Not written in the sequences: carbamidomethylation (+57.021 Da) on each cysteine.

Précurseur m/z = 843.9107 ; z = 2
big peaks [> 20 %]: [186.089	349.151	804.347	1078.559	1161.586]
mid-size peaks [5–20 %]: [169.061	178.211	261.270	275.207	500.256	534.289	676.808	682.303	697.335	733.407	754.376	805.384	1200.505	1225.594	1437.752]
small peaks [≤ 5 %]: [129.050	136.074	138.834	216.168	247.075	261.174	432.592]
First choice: GQYLM(ox)PNIGYGSN(deam)KK
Posterior probability: 90%
Error: -0.9 ppm
Cleavages seen: 7 of 14
Observed mass: 1685.807 Da
Order not shown by the fragments: G1-Q2, P6-I8, G9-Y10, G11-N13
Annotated peaks:
136.074 imm Y
169.061 b2-NH3+
186.089 b2+
275.207 y2+
349.151 b3+
534.289 y5+
754.376 y7+
1078.559 y10+
1225.594 y11+
1437.752 y13-CH4SO+

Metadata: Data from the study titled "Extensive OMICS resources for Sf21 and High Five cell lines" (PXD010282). Species in the dataset: Spodoptera frugiperda and Trichoplusia ni. Conditions of this sample: strain: High Five; material: cells; extract: tryptic peptides, high pH reversed-phase prefractionated; method: MaxQuant Andromeda peak list, HCD FTMS. Digestion enzyme: trypsin. Charge deconvolution was applied to those fragments whose charge was readable.